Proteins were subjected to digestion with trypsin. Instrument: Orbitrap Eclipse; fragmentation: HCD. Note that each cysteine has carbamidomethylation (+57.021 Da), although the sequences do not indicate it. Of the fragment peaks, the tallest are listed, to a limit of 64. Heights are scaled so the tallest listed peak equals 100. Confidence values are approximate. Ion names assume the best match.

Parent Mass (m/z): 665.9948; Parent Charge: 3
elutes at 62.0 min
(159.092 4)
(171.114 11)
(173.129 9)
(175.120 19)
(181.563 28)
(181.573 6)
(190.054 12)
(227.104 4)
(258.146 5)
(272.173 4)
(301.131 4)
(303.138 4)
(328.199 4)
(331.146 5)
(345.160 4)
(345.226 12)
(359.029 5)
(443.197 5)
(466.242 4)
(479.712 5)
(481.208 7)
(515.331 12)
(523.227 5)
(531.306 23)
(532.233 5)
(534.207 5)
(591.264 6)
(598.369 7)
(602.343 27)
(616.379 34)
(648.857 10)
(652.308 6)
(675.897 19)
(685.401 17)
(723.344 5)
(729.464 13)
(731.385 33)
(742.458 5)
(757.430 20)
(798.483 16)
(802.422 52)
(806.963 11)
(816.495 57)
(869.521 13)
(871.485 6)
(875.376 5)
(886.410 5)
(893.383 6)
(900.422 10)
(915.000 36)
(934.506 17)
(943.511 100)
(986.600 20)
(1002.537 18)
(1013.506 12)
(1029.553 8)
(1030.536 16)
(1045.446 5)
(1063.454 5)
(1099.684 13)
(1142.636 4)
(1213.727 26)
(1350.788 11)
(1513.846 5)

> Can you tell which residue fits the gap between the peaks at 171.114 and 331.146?
The interval measures 160.032 and matches cysteine (C) with carbamidomethylation, residue mass 160.031.

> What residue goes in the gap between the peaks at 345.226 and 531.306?
The observed gap, 186.080, agrees with the residue mass of tryptophan (W), 186.079.

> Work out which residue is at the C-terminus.
Arginine (R)

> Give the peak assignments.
{"y_1 +R": 175.120, "y_2 +K[Acetyl]": 345.226, "y_3 +W": 531.306, "y_4 +A": 602.343, "y_5 +E": 731.385, "y_6 +A": 802.422, "y_8 +SI": 1002.537, "b_2 +AV": 171.114, "b_3 +C": 331.146, "b_5 +M[Oxidation]L": 591.264, "b_8 +SNT": 893.383, "y_2-17": 328.199, "b_8-18": 875.376, "b_10-18": 1063.454, "immonium W": 159.092}

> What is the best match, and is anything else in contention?
AVCM[Oxidation]LSNTTSIAEAWK[Acetyl]R
Assignment confidence: very strong

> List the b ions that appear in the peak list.
b2, b3, b5 and b8.